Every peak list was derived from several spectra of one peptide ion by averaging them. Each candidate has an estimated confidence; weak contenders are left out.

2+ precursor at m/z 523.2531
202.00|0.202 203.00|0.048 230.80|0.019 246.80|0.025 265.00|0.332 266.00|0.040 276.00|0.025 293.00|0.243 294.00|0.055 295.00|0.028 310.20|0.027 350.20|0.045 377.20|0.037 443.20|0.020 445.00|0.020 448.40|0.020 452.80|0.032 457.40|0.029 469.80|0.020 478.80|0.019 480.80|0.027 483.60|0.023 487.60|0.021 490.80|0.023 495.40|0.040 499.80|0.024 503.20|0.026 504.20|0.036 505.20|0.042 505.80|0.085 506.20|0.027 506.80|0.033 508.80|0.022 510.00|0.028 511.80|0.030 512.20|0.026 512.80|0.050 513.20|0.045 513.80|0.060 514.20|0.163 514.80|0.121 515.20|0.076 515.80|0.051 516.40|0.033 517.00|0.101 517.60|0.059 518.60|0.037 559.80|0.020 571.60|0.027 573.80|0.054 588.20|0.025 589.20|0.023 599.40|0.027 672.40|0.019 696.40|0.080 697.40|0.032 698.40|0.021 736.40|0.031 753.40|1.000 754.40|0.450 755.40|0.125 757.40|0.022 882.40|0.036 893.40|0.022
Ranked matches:
  YEGPAAFYK (high)
Modified residues: none | Chemical formula: C51H68N10O14 | Theoretical neutral mass: 1044.4916 Da | Matched intensity: 53% | Cleavages seen: 5 of 8 | From protein: Tricarboxylate transport protein B, mitochondrial (slc25a1b, F1R4U0) | Residues the ladder does not order: Y1-E2, Y8-K9
Annotation:
753.40  y7
754.40  y7 13C
265.00  a2 or y4^2+
293.00  b2
514.20  precursor-H2O^2+
696.40  y6
350.20  b3
697.40  y6 13C
457.40  y3
310.20  y2
599.40  y5

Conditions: The specimen is from Danio rerio. The method of fragmentation was CID. MS2 resolution: low (0.5 m/z tolerance).